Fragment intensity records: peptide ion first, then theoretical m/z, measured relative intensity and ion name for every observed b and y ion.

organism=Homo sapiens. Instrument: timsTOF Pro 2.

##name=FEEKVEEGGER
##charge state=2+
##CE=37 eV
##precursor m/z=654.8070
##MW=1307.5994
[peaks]
277.118 ... 4331 <b2>
361.183 ... 3440 <y3>
406.161 ... 3630 <b3>
418.204 ... 2357 <y4>
534.256 ... 4968 <b4>
547.247 ... 4714 <y5>
633.324 ... 4077 <b5>
676.290 ... 5288 <y6>
762.367 ... 637 <b6>
775.358 ... 9999 <y7>
891.409 ... 4521 <b7>
903.453 ... 3249 <y8>
1032.496 ... 3440 <y9>
1134.495 ... 2929 <b10>
1161.538 ... 2484 <y10>

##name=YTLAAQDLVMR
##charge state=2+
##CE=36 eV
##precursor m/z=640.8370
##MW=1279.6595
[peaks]
306.159 ... 5712 <y2>
378.202 ... 6664 <b3>
405.228 ... 7807 <y3>
518.312 ... 5141 <y4>
633.339 ... 5620 <y5>
761.397 ... 8188 <y6>
832.435 ... 9999 <y7>
903.472 ... 4951 <y8>
975.515 ... 5620 <b9>
1016.556 ... 5522 <y9>
1117.603 ... 2380 <y10>

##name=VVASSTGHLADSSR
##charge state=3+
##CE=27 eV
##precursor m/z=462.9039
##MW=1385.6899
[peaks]
349.183 ... 2212 <y3>
393.199 ... 5576 <y7 2+>
421.709 ... 2932 <y8 2+>
444.245 ... 3942 <b5>
464.210 ... 2019 <y4>
472.233 ... 4326 <y9 2+>
515.749 ... 4087 <y10 2+>
535.247 ... 4375 <y5>
559.265 ... 5576 <y11 2+>
594.784 ... 9999 <y12 2+>
644.318 ... 4375 <y13 2+>
648.331 ... 3557 <y6>
785.390 ... 3364 <y7>
842.411 ... 3076 <y8>
943.459 ... 3029 <y9>
1030.491 ... 2595 <y10>
1117.523 ... 2739 <y11>

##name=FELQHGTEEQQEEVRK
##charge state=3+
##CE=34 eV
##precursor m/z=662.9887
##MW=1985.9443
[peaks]
277.118 ... 9027 <b2>
303.214 ... 4514 <y2>
390.202 ... 7846 <b3>
394.717 ... 9027 <y6 2+>
402.282 ... 6806 <y3>
458.746 ... 8261 <y7 2+>
471.719 ... 6318 <b8 2+>
518.261 ... 4096 <b4>
531.325 ... 4167 <y4>
536.241 ... 2778 <b9 2+>
587.789 ... 3889 <y9 2+>
600.270 ... 7153 <b10 2+>
638.312 ... 6459 <y10 2+>
655.320 ... 2291 <b5>
660.367 ... 9862 <y5>
664.299 ... 9931 <b11 2+>
666.823 ... 5556 <y11 2+>
712.341 ... 3332 <b6>
728.821 ... 8056 <b12 2+>
735.353 ... 9999 <y12 2+>
788.426 ... 4792 <y6>
793.342 ... 2014 <b13 2+>
813.389 ... 5209 <b7>
855.924 ... 7289 <y14 2+>
916.485 ... 4096 <y7>
920.445 ... 4167 <y15 2+>
920.927 ... 4721 <b15 2+>
942.432 ... 1875 <b8>
1045.527 ... 4306 <y8>
1071.474 ... 4306 <b9>
1174.570 ... 3889 <y9>
1199.533 ... 4443 <b10>
1332.639 ... 2778 <y11>

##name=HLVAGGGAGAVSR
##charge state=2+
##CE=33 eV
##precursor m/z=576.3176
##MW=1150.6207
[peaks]
251.150 ... 5546 <b2>
350.219 ... 4182 <b3>
421.256 ... 2863 <b4>
489.278 ... 2546 <y5>
535.299 ... 2910 <b6>
592.320 ... 2954 <b7>
663.357 ... 1455 <b8>
674.358 ... 3772 <y8>
720.379 ... 3635 <b9>
731.379 ... 9862 <y9>
791.416 ... 1864 <b10>
802.417 ... 6865 <y10>
901.485 ... 9999 <y11>
1014.569 ... 5497 <y12>

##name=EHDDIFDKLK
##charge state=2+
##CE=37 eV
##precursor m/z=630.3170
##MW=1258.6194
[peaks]
267.109 ... 2763 <b2>
382.136 ... 5771 <b3>
497.163 ... 6015 <b4>
503.319 ... 3984 <y4>
610.247 ... 4472 <b5>
650.387 ... 8046 <y5>
763.471 ... 4389 <y6>
872.342 ... 4714 <b7>
878.498 ... 2683 <y7>
993.525 ... 9999 <y8>
1000.437 ... 5771 <b8>
1113.521 ... 2114 <b9>